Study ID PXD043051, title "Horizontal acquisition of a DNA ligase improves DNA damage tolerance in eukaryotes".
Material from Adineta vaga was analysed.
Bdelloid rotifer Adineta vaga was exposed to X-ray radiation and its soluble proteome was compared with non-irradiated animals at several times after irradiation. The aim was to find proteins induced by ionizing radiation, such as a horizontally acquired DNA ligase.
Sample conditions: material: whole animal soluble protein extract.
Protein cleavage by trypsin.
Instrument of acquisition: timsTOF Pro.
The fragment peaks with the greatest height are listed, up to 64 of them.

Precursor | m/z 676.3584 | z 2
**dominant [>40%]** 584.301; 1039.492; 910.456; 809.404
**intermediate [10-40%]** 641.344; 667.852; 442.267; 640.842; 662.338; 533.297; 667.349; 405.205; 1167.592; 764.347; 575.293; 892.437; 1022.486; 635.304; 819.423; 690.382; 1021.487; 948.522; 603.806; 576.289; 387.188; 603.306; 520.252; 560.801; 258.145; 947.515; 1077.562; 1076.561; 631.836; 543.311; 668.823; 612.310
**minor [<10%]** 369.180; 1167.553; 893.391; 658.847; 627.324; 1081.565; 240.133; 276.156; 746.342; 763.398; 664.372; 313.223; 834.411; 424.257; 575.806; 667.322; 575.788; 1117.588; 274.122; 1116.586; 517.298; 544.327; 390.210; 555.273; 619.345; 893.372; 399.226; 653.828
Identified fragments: 258.145 = y2-H2O, 276.156 = y2, 313.223 = b3, 387.188 = y3-H2O, 405.205 = y3, 424.257 = b4-H2O, 442.267 = b4, 520.252 = y8 2+, 533.297 = y4, 543.311 = b5, 575.293 = y9-H2O 2+, 575.788 = y9-NH3 2+, 584.301 = y9 2+, 603.306 = b10 2+, 603.806 = b10 2+ iso1, 631.836 = y10-H2O 2+, 640.842 = y10 2+, 641.344 = y10 2+ iso1, 662.338 = y5, 667.349 = prec-H2O 2+, 667.852 = prec-NH3 2+, 690.382 = b6, 809.404 = y6, 819.423 = b7, 892.437 = y7-H2O, 910.456 = y7, 947.515 = b8, 948.522 = b8 iso1, 1021.487 = y8-H2O, 1022.486 = y8-H2O iso1, 1039.492 = y8, 1076.561 = b9, 1077.562 = b9 iso1, 1167.592 = y9
Proposed sequence: ALKETFEKEEK, 99%
Modifications: none | Molecular formula: C60H98N14O21 | Calculated mass: 1350.7031 Da | Intensity explained: 76% | Bonds covered: 10 of 10 | Precursor neutral mass: 1350.702 Da | Order not shown by the fragments: none